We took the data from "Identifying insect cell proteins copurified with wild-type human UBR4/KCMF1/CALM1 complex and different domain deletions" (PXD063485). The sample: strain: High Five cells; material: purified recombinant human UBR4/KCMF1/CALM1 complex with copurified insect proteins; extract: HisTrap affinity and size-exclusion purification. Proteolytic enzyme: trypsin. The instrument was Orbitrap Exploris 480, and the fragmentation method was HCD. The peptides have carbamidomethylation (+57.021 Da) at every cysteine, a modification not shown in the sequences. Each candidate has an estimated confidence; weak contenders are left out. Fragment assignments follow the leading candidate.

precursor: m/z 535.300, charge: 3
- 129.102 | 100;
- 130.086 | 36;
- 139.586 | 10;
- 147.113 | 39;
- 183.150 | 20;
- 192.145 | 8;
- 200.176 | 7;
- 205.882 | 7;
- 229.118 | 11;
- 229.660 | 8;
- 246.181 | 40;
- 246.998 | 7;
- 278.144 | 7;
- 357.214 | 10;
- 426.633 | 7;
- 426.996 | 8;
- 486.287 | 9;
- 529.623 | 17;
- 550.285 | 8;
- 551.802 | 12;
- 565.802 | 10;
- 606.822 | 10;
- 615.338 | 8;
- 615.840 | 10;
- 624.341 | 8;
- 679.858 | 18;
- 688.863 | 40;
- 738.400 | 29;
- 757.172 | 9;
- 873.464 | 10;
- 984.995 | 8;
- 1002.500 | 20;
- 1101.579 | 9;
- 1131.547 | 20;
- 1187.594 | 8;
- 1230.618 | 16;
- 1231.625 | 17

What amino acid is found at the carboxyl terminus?
Lysine (K)

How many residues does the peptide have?
13 residues in total.

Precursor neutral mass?
Computed: 1602.878 Da. Method: (m/z − 1.00728) × 3.

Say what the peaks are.
147.113	y1 +K
246.181	y2 +V
486.287	y8²⁺
624.341	y10²⁺ +FE
688.863	y11²⁺ +E
738.400	y12²⁺ +V
357.214	b3 +KVE
565.802	b9²⁺
615.338	b10²⁺ +V
679.858	b11²⁺ +E
129.102	y1-H2O
130.086	y1-NH3
606.822	b10-NH3²⁺
200.176	a2
529.623	precursor-NH3³⁺
229.118	int. VE
615.840	b10²⁺ M+1

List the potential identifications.
#1 KVEFENRQVVEVK: 0.99

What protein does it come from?
Integrator complex subunit 11 (LOC113503714, A0A7E5WN83), residues 369 to 381.

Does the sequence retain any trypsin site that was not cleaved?
The missed-cleavage count is 2, with no cut after K1 and R7.

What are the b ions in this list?
b3, b9, b10 and b11.